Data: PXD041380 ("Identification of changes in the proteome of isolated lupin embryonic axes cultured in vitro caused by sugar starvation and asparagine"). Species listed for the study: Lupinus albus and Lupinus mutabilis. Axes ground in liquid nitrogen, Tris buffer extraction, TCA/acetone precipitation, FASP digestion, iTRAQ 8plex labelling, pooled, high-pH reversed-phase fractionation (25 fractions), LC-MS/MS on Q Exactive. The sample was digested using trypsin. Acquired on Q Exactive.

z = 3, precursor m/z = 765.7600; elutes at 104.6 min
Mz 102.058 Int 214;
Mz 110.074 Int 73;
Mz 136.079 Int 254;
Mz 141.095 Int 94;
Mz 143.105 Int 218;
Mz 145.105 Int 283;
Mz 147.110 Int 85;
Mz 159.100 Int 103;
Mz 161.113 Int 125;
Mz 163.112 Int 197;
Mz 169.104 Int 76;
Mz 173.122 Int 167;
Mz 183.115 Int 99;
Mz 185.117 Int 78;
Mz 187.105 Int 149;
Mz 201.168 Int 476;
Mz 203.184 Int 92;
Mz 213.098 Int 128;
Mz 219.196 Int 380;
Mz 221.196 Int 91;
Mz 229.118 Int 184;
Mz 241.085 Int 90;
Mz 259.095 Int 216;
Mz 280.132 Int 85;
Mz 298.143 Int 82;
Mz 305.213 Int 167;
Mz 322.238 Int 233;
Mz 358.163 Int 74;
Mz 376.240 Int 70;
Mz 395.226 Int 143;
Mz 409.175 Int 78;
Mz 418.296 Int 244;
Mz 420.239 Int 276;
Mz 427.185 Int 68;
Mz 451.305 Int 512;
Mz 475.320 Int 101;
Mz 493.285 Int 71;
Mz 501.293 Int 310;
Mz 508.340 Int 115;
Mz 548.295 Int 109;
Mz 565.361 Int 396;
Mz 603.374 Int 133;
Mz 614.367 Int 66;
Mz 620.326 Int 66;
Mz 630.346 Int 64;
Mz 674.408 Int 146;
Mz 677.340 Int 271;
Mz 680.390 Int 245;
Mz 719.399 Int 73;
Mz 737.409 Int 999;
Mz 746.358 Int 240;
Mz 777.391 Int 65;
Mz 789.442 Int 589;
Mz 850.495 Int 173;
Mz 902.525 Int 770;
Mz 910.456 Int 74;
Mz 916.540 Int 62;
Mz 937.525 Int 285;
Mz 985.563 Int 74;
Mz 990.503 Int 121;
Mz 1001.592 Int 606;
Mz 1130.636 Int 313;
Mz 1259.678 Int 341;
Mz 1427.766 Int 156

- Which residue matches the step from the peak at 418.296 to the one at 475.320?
  They sit 57.024 apart, and that matches glycine (G) (residue mass 57.021).

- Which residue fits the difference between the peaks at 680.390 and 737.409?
  The spacing comes out at 57.019. That corresponds to glycine (G), residue mass 57.021.

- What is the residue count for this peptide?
  17 amino acid residues.

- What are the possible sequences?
  * [+304.2054]-LGQADLVEEVSLGDGGK[+304.2054] | 99%

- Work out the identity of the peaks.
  [(229.118, "int DL"), (305.213, "cleaved tag"), (358.163, "int VEE"), (418.296, "b1"), (475.320, "b2"), (508.340, "y2"), (565.361, "y3"), (603.374, "b3"), (674.408, "b4"), (680.390, "y4"), (719.399, "y5-H2O"), (737.409, "y5"), (789.442, "b5"), (850.495, "y6"), (902.525, "b6"), (937.525, "y7"), (1001.592, "b7"), (1130.636, "b8"), (1259.678, "b9"), (1427.766, "b11-H2O")]

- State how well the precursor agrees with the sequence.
  Theoretical m/z 765.7599; mass error +0.1 ppm.

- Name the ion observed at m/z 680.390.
  At m/z 680.390 the ion is y4, which denotes the last 4 residues (DGGK), charge 1+.

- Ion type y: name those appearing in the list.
  y2, y3, y4, y5, y6 and y7.

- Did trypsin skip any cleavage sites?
  None.